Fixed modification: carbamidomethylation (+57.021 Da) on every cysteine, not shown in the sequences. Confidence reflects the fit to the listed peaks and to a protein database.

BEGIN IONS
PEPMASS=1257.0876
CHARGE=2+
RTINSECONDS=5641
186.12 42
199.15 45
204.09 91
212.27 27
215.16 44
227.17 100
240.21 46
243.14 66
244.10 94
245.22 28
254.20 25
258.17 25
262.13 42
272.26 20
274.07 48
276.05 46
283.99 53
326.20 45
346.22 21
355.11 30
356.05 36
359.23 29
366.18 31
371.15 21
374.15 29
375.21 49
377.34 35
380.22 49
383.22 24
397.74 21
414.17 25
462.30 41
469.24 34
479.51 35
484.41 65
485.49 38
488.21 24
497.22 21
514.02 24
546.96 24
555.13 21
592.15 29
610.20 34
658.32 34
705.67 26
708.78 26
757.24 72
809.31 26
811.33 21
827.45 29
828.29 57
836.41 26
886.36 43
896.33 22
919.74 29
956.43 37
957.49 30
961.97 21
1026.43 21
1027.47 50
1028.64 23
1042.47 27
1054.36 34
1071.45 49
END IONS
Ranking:
1. DCVGPEVENACANPAAGTVILLEN	90%
Mods: only the fixed ones
Bonds covered: 8 of 23
Protein's organism: Mus musculus
Termini: one end was not made by the enzyme
Residues the ladder does not order: D1-C2, V3-E6, N9-A10, C11-I20, E23-N24
Ions assigned: 258.17 [b2-H2O] | 262.13 [y2] | 276.05 [b2] | 375.21 [y3] | 414.17 [b4-H2O] | 488.21 [y4] | 658.32 [b6] | 757.24 [b7] | 886.36 [b8] | 1071.45 [b10]

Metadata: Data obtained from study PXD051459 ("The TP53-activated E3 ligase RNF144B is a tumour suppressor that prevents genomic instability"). The sample comes from Mus musculus. Recorded for this sample: material: oncogene-expressing (E1A, HRas G12V) mouse embryonic fibroblasts; genotype: Rnf144b knockdown (shRNA); medium: DMEM with 10% FBS. The digestion used trypsin. The instrument was Orbitrap Eclipse, and the fragmentation method was HCD. MS2 resolution: low (0.5 m/z tolerance).